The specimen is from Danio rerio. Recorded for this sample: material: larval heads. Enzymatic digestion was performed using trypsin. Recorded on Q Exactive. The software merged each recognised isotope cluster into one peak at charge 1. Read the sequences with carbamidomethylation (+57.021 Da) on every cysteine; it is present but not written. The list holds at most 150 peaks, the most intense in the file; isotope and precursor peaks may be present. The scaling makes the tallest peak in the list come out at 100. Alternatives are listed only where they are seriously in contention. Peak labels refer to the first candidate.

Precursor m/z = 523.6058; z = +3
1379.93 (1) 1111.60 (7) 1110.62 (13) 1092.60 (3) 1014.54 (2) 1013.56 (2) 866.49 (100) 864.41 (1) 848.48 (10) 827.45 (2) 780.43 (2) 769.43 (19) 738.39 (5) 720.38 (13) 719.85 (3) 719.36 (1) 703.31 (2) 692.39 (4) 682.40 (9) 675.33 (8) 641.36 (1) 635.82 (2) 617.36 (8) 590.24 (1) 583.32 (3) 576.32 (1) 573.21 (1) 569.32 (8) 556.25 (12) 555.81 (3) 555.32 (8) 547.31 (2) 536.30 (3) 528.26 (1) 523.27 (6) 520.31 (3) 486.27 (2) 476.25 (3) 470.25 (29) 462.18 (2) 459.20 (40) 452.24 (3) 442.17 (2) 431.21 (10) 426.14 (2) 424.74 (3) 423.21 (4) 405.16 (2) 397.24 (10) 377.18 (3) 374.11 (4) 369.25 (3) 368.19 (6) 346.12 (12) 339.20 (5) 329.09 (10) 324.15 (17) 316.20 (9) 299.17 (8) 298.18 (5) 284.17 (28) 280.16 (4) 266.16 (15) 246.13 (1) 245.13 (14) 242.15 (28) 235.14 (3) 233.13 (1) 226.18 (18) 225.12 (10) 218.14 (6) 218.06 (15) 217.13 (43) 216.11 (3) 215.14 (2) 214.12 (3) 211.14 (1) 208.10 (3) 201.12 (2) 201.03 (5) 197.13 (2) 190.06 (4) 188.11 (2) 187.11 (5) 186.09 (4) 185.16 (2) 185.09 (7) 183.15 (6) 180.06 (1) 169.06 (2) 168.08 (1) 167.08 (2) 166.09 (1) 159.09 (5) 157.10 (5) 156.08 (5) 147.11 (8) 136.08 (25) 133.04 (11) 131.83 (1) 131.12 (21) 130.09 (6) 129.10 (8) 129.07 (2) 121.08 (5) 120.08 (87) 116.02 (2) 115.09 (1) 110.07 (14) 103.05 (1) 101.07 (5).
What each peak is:
y(1) +K: 147.11
y(2) +H: 284.17
y(3) +W: 470.25
y(4) +V: 569.32
y(5) +L: 682.40
y(6) +S: 769.43
y(7) +P: 866.49
y(8) +F: 1013.56
y(9) +P: 1110.62
y(9)^2: 555.81
y(10)^2 +C: 635.82
b(2) +IQ: 242.15
b(3) +G: 299.17
b(4) +C: 459.20
b(5) +P: 556.25
y(1)-18: 129.10
y(1)-17: 130.09
y(2)-18: 266.16
y(3)-18: 452.24
y(7)-18: 848.48
y(7)-18^2: 424.74
y(9)-18: 1092.60
y(12)-18^2: 719.36
y(12)-17^2: 719.85
b(2)-17: 225.12
b(4)-17: 442.17
a(4): 431.21
a(5): 528.26
int PS-28: 157.10
int PS-18: 167.08
int PS: 185.09
int QG: 186.09
int GC-28: 190.06
int SL: 201.12
int PF-28: 217.13
int GC: 218.06
int PF: 245.13
int PSL-18: 280.16
int PSL: 298.18
int WH: 324.15
int QGC: 346.12
int PSLV: 397.24
int CPF: 405.16
int VWH: 423.21
int GCPF: 462.18
int SLVW: 486.27
int PSLVW: 583.32
int PSLVWH: 720.38
imm. Q: 101.07
imm. H: 110.07
imm. F: 120.08
imm. C(cam): 133.04
imm. W: 159.09
imm. F isotope: 121.08
int PF-28 isotope: 218.14
int PF isotope: 246.13
Candidate sequences:
- IQGCPFPSLVWHK - 0.99
Modified residues: only the fixed ones; Chemical formula: C74H109N19O17S; Calculated mass: 1567.7970 Da; Precursor mass error: -0.9 ppm; Intensity explained: 74%; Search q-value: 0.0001; From protein: Titin isoform X1 (ttn.2, A0AC58GHF7); Position in protein: 14836-14848; Protein's organism: Danio rerio; Observed mass: 1567.796 Da